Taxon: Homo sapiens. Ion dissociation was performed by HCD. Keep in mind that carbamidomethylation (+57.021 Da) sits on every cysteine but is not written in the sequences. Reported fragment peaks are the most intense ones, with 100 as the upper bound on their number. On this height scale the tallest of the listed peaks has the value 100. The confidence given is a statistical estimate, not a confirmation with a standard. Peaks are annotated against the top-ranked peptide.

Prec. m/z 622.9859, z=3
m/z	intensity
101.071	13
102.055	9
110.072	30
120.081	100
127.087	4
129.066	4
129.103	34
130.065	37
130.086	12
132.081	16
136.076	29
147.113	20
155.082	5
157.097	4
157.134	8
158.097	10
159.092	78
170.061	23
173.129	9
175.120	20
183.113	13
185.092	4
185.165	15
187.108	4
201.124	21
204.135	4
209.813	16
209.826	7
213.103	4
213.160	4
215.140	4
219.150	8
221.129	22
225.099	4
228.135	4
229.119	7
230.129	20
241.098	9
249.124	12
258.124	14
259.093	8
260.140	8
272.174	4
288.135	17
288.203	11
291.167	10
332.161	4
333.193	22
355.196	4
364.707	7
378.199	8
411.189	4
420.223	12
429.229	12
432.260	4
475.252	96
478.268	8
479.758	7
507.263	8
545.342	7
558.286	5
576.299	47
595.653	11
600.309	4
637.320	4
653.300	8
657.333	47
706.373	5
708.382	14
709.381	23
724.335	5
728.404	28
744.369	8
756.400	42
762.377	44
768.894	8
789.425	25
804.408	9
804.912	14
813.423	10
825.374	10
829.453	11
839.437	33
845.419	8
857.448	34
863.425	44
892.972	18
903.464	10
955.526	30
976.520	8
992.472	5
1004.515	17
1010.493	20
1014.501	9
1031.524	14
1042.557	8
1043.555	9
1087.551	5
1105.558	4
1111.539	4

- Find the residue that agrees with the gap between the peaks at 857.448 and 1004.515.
  Difference 147.067, in line with phenylalanine (F) (residue mass 147.068).

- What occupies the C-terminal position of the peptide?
  Lysine, K.

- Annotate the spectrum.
  147.113: y1 +K
204.135: y2 +G
291.167: y3 +S
378.199: y4 +S
475.252: y5 +P
576.299: y6 +T
762.377: y7 +W
863.425: y8 +T
1010.493: y9 +F
1111.539: y10 +T
600.309: b6
657.333: b7 +G
756.400: b8 +V
857.448: b9 +T
429.229: b9++
1004.515: b10 +F
1105.558: b11 +T
129.103: y1-H2O
130.086: y1-NH3
187.108: y2-NH3
558.286: y6-H2O
744.369: y7-H2O
845.419: y8-H2O
839.437: b9-H2O
420.223: b9-H2O++
1087.551: b11-H2O
637.320: b12-H2O++
728.404: a8
829.453: a9
976.520: a10
157.097: int GV
173.129: int VT-CO
183.113: int VT-H2O
185.092: int PS
201.124: int VT
221.129: int TF-CO
249.124: int TF
260.140: int TW-CO
288.135: int TW
120.081: immonium F
159.092: immonium W

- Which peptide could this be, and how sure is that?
  1. GLRDASGVTFTWTPSSGK: firm, 99%

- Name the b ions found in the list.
  b6, b7, b8, b9, b10 and b11.

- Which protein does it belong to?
  Immunoglobulin heavy constant alpha 1 (IGHA1, P01876), residues 151 to 168.

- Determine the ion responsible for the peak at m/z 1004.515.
  What appears at m/z 1004.515 is b10, namely the first 10 residues (GLRDASGVTF), charge 1+.